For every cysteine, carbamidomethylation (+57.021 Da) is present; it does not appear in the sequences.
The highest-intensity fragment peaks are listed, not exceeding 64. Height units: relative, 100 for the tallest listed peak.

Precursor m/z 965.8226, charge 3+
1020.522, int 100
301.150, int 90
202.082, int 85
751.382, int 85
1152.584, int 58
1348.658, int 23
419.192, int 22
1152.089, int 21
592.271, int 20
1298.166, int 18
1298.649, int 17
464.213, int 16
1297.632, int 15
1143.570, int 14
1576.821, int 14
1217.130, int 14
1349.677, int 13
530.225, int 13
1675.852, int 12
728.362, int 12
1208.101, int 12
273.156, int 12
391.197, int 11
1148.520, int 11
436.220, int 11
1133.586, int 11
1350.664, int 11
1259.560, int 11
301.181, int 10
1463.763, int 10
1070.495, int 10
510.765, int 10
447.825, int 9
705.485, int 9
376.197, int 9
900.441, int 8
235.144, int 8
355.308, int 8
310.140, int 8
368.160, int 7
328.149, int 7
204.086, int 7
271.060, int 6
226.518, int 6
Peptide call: none found
Observed mass: 2894.446 Da

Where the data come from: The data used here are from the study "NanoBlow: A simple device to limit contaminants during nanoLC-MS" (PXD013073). Species of origin: Mus musculus. The sample: material: brain tryptic digest; dose: 100 ng peptide injected. The peptides result from digestion with trypsin. Note that the data were acquired on Q Exactive with HCD fragmentation.